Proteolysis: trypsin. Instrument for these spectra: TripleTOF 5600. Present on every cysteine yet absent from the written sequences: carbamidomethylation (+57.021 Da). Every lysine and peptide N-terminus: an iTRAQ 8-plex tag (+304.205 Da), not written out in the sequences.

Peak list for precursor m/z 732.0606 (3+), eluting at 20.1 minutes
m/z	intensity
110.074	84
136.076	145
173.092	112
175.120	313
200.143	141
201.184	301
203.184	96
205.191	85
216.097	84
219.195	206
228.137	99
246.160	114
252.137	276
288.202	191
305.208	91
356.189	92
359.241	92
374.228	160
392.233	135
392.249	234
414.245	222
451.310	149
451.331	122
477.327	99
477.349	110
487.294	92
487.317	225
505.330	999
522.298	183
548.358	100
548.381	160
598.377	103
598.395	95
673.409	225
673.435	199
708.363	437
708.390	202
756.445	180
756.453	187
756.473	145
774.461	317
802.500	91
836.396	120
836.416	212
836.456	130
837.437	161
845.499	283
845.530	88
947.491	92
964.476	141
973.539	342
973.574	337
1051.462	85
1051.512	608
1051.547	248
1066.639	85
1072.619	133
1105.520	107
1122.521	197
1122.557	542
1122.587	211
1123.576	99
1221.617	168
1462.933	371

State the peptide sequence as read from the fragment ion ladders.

Taking the precursor at m/z 732.0606 with its charge of 3+, we get a neutral mass of 2193.160 Da.

y ladder (C-terminus first), start = water + proton (19.018):
y1 175.120: +156.102 = R
y2 246.160: +71.040 = A
y3 359.241: +113.081 = L/I
y4 522.298: +163.057 = Y
y 708.363: +186.065 = a gap consistent with W, or A + D, or E + G
y 836.416: +128.053 = Q
y 964.476: +128.060 = Q
y 1051.512: +87.036 = S
y 1122.557: +71.045 = A
y 1221.617: +99.060 = V
From the last y ion to the whole peptide (MH+): 972.55 = a stretch of undetermined residues

For the b series, read from the N-terminus and start from a proton (1.007):
b1 392.249: +391.242 = S with the terminal +304.21
b2 505.330: +113.081 = L/I
b4 673.409: +168.079 = a gap consistent with A + P
b5 774.461: +101.052 = T
b6 845.499: +71.038 = A
b7 973.574: +128.075 = Q

Combined: SL<gap 168.079>TAQVASQQ<gap 186.065>YLAR. These steps give only the mass of each gap. I and L are not distinguished.

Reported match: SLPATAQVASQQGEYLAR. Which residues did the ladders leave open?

- PA: calculated 168.090, observed 168.079
- GE: calculated 186.064, observed 186.065
Total: 2193.170 Da calculated, 2193.160 Da from the precursor.

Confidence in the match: 99%
Assignments: {"136.076": "Y immonium", "173.092": "AT internal", "175.120": "y1", "216.097": "SQ internal", "246.160": "y2", "359.241": "y3", "392.249": "b1", "477.327": "a2", "487.317": "b2-H2O", "505.330": "b2", "522.298": "y4", "673.409": "b4", "708.363": "y6", "756.453": "b5-H2O", "774.461": "b5", "836.416": "y7", "845.499": "b6", "964.476": "y8", "973.574": "b7", "1051.512": "y9", "1072.619": "b8", "1105.520": "y10-NH3", "1122.557": "y10", "1221.617": "y11"}